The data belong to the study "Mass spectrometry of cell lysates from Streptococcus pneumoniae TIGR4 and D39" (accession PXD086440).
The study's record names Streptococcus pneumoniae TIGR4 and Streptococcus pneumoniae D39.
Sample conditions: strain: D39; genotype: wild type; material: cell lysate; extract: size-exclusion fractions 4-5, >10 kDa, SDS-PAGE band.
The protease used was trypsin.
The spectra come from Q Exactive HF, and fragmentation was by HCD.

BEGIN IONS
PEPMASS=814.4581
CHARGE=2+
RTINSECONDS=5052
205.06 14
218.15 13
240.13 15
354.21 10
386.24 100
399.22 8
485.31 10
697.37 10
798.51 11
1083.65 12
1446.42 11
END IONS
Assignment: AGIGM(ox)VDGLLSLVPAAK (0.90)
Modified residues: oxidation on M5; Formula: C72H126N18O22S; Monoisotopic mass: 1626.9015 Da; Share of listed intensity explained: 85%; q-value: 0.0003; Source protein: Uracil phosphoribosyltransferase (upp, Q8DQI3); Protein positions: 80-96; Taxon: Streptococcus pneumoniae; Neutral mass: 1626.902 Da; Order not fixed by the main ion series: A1-V6, D7-L9, L10-L12, P14-A15, A16-K17
Peak annotations:
- y4, 386.24
- internal PAA, 240.13
- internal GM(ox), 205.06
- y2, 218.15
- y11, 1083.65
- y8, 798.51
- y5, 485.31
- internal DGLL, 399.22